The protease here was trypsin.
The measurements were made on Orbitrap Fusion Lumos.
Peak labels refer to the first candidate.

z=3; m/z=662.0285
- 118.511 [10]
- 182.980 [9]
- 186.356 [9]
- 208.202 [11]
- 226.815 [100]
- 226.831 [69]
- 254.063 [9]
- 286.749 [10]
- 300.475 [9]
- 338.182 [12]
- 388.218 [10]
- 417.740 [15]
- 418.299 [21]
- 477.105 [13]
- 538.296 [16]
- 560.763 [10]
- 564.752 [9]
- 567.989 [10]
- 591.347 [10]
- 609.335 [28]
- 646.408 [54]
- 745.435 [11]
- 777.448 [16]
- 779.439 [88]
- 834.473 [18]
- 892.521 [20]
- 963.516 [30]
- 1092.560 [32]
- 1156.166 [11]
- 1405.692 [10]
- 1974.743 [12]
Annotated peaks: 338.182 = y2 | 538.296 = y4 | 609.335 = y5 | 779.439 = y7 | 892.521 = y8 | 418.299 = b1 | 646.408 = b3 | 777.448 = b4 | 834.473 = b5 | 963.516 = b6 | 1092.560 = b7
Best candidate: (tmtpro)-LIDMGEEIGLATVYR, 0.99
Formula: C82[13C]7H147N19[15N]2O27S | Calculated monoisotopic mass: 1983.0672 Da | Mass error: -1.8 ppm | Explained intensity: 48% | Cleavages seen: 10 of 14 | Stretches of unproven order: I2-D3, G9-L10, T12-V13, Y14-R15